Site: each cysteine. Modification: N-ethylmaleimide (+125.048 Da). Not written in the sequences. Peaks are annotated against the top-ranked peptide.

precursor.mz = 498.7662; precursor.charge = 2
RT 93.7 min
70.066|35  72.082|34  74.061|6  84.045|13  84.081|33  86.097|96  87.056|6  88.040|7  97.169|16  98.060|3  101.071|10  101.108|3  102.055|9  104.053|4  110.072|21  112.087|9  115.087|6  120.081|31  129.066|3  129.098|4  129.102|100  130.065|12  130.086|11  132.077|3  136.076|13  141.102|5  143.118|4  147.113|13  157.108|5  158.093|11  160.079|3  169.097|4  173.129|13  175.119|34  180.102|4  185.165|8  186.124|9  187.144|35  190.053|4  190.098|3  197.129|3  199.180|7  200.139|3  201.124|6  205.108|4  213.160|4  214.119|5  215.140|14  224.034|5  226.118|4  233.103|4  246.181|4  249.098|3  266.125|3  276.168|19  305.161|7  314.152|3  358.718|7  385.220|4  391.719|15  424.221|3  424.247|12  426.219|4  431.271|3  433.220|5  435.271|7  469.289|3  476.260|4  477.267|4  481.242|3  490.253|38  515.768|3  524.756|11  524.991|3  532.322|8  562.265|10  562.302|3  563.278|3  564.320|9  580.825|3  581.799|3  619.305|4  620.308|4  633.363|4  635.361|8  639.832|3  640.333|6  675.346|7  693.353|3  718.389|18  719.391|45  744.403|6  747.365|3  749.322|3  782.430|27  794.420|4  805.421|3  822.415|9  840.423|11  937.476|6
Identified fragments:
175.12: y1 +R
435.27: y3 +IF
564.32: y4 +E
693.35: y5 +E
840.42: y6 +F
433.22: b3 +RFE
562.27: b4 +E
675.35: b5 +I
822.42: b6 +F
157.11: y1-H2O
158.09: y1-NH3
305.16: y2-NH3
794.42: a6
490.25: precursor-NH3^2
84.05: imm. E-H2O
86.10: imm. L/I
102.06: imm. E
112.09: imm. R-NH3
120.08: imm. F
Possible peptides:
- RFEEIFR: 99%
PTMs: none
Chemical formula: C46H69N13O12
Mass error: -1.0 ppm
Backbone bonds with an ion: 6 of 6
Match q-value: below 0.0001
Observed mass: 995.518 Da
Stretches of unproven order: none

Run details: This one is from Drosophila melanogaster. Conditions of this sample: strain: S2R+; material: cells; genotype: control knockdown (lacZ dsRNA). Cleavage enzyme: trypsin. Fragment spectra were generated by HCD and measured on Q Exactive Plus.